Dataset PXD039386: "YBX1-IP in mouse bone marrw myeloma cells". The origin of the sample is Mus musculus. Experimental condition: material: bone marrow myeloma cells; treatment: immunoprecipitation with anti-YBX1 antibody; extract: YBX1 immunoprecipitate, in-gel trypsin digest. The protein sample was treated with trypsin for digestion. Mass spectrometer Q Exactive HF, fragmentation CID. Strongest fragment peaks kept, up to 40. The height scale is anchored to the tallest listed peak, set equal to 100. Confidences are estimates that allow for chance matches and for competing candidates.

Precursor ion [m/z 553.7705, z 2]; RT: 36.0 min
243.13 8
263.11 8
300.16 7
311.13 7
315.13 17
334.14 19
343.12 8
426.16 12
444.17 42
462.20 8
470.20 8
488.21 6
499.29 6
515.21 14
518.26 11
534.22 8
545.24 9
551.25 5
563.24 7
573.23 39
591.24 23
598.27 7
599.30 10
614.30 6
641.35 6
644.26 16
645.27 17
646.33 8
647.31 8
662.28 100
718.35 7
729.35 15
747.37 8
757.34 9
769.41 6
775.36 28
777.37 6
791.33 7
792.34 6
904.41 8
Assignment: EQADFAIEAL
Est. probability: 50%
Runners-up: EQADFALEAL (50%)
Fragment assignments, assuming the first: 243.13 IE internal, 311.13 b3-H2O, 315.13 QAD internal, 426.16 b4-H2O, 444.17 b4, 462.20 QADF internal, 563.24 a5, 573.23 b5-H2O, 591.24 b5, 644.26 b6-H2O, 662.28 b6, 747.37 a7, 757.34 b7-H2O, 775.36 b7, 904.41 b8